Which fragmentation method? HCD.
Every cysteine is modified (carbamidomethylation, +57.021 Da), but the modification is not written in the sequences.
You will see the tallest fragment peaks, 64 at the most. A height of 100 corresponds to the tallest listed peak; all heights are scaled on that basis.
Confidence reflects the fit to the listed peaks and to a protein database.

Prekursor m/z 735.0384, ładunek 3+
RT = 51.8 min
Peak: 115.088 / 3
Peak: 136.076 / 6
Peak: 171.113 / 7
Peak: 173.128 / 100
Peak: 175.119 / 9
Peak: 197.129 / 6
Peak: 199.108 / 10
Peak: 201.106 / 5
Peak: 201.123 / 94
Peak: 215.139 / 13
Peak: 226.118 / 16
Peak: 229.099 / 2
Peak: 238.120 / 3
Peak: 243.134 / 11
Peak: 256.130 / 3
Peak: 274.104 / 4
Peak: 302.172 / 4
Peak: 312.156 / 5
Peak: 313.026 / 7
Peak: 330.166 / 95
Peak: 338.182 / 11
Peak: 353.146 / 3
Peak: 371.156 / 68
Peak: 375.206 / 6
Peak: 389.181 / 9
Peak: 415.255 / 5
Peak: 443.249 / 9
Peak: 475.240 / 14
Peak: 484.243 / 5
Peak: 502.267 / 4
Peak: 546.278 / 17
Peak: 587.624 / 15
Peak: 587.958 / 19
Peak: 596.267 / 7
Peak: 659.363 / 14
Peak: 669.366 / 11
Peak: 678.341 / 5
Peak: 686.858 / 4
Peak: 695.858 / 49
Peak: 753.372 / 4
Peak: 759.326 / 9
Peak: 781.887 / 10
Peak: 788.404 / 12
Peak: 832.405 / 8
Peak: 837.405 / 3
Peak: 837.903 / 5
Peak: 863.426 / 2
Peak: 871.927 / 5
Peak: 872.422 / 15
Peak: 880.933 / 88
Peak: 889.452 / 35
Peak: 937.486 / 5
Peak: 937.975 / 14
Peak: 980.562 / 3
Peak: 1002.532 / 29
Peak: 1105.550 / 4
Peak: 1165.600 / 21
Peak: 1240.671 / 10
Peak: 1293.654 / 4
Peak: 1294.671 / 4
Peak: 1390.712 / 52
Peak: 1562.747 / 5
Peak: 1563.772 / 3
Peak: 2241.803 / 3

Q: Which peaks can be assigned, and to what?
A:
175.119	y1 +R
338.182	y2 +Y
475.240	y3 +H
546.278	y4 +A
659.363	y5 +L
788.404	y6 +E
889.452	y7 +T
1002.532	y8 +L
1165.600	y9 +Y
1293.654	y10 +Q
1390.712	y11 +P
695.858	y11++
753.372	y12++ +D
1562.747	y13 +G
781.887	y13++
832.405	y14++ +T
880.933	y15++ +P
201.123	b2 +SL
330.166	b3 +E
443.249	b4 +L
872.422	y7-NH3
686.858	y11-H2O++
871.927	y15-H2O++
312.156	b3-H2O
173.128	a2
302.172	a3
415.255	a4
171.113	int PT-CO
197.129	int LT-H2O
199.108	int PT
215.139	int LT
226.118	int PQ
238.120	int PTG-H2O
243.134	int LE
256.130	int PTG
274.104	int TGD
371.156	int PTGD
389.181	int PQY
502.267	int PQYL
596.267	int PTGDPQ
136.076	imm Y

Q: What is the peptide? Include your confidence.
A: SLELPTGDPQYLTELAHYR
Probability correct: 99%
Other contenders: none

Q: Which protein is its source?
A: Large ribosomal subunit protein uL4m (MRPL4, Q9BYD3), residues 192 to 210.

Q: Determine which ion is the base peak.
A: At m/z 173.128: a2, corresponding to the first 2 residues (SL), charge 1+, minus CO.

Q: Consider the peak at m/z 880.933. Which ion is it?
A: Identity of m/z 880.933: y15++ - the last 15 residues (PTGDPQYLTELAHYR), charge 2+.